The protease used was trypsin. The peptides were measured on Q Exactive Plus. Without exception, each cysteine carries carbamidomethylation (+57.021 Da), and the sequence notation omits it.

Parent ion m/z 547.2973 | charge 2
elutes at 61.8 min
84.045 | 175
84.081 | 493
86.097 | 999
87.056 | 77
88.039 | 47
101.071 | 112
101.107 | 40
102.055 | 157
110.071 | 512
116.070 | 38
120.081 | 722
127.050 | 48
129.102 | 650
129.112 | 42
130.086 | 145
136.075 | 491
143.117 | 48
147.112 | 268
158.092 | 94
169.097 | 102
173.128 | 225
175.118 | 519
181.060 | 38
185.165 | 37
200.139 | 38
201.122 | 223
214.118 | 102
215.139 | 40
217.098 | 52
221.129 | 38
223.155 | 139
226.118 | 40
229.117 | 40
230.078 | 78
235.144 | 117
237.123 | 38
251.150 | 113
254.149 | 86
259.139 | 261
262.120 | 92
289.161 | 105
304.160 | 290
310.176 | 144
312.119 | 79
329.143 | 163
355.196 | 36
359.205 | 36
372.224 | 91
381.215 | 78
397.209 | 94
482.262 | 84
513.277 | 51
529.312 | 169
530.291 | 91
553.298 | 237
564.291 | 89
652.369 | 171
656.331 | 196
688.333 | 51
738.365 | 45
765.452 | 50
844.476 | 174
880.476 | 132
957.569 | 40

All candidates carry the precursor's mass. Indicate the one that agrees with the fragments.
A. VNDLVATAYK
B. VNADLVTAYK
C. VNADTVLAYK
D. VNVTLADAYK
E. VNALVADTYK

A: VNDLVATAYK. Matched b and y ion counts: 10 for A, 7 for B, 5 for C, 5 for D and 4 for E.

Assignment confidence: high
Fragment ions: 86.097 [L/I immonium], 129.102 [y(1)-H2O], 84.081 [K-NH3 immonium], 136.075 [Y immonium], 147.112 [y(1)], 553.298 [y(5)], 652.369 [y(6)], 329.143 [b(3)], 130.086 [y(1)-NH3], 310.176 [y(2)], 880.476 [y(8)], 214.118 [b(2)], 482.262 [y(4)], 312.119 [b(3)-NH3], 381.215 [y(3)], 87.056 [N immonium], 765.452 [y(7)], 88.039 [D immonium], 101.107 [K immonium]